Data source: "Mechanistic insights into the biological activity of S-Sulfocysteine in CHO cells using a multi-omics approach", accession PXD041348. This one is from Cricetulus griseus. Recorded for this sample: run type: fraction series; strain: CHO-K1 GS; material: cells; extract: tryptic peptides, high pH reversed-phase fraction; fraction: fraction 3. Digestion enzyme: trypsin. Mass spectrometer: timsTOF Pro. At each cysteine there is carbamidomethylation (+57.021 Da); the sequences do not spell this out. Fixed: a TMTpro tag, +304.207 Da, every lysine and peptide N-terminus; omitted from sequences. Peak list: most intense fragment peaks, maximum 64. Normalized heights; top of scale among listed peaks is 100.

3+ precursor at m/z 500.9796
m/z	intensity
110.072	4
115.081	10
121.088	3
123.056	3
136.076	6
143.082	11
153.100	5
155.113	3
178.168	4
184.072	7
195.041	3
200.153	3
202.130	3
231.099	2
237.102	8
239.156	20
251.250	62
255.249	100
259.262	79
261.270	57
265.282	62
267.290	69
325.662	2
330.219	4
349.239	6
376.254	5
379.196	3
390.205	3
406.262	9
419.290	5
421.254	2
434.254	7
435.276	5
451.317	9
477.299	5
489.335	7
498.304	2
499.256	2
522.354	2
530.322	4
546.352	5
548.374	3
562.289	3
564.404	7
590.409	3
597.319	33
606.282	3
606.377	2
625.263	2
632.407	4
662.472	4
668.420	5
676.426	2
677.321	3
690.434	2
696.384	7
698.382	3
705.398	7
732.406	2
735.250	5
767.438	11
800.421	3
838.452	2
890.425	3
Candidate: EYVAAVLK
Confidence: fairly confident
Other possibilities: none close
Modified residues: only the fixed ones
Molecular formula: C58[13C]14H119N11[15N]4O18
Matched intensity: 12%
Bonds covered: 7 of 7
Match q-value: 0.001
Interpreted peaks: 136.076 -> imm(Y), 406.262 -> a1, 434.254 -> b1, 451.317 -> y1, 564.404 -> y2, 597.319 -> b2, 696.384 -> b3, 767.438 -> b4, 838.452 -> b5